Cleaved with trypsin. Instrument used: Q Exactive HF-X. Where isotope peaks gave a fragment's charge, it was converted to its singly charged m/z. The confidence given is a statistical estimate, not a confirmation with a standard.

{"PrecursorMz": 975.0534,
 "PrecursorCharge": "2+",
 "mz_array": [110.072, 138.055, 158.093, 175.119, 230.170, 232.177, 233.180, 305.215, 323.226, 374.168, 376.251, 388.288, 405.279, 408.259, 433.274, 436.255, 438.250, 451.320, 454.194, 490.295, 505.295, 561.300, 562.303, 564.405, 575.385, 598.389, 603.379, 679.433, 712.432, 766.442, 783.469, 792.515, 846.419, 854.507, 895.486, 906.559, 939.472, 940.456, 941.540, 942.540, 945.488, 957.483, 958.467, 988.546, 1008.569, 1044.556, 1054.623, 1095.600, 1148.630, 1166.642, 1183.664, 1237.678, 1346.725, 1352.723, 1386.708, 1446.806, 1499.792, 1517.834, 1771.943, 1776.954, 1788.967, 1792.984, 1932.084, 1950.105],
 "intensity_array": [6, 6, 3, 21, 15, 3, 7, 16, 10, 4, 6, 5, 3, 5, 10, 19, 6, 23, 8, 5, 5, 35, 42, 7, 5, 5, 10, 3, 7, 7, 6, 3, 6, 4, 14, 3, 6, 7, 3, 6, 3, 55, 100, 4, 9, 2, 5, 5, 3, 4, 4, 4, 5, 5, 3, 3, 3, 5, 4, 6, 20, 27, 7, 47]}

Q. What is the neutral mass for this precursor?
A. That works out to 1948.092 Da: (m/z − 1.00728) × 2.

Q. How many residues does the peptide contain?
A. It has 12 residues.

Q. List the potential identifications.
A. [TMTpro]-QGLYELSAANFK[TMTpro]
Estimated probability: 99%
Competing matches: none in contention

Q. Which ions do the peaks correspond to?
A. 451.32: y1 | 598.39: y2 | 712.43: y3 | 783.47: y4 | 854.51: y5 | 941.54: y6 | 1054.62: y7 | 1183.66: y8 | 1346.73: y9 | 433.27: b1 | 490.30: b2 | 603.38: b3 | 766.44: b4 | 895.49: b5 | 1008.57: b6 | 1095.60: b7 | 1166.64: b8 | 1237.68: b9 | 1148.63: b8-H2O | 405.28: a1 | 575.39: a3 | 305.22: tag ion

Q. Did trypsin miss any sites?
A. Zero missed sites.

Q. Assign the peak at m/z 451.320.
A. The ion y1 gives the peak at m/z 451.320; it corresponds to the last residue (K), charge 1+.

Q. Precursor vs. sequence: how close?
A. A theoretical m/z of 975.0530 puts the error at +0.4 ppm.

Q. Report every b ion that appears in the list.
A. b1, b2, b3, b4, b5, b6, b7, b8 and b9.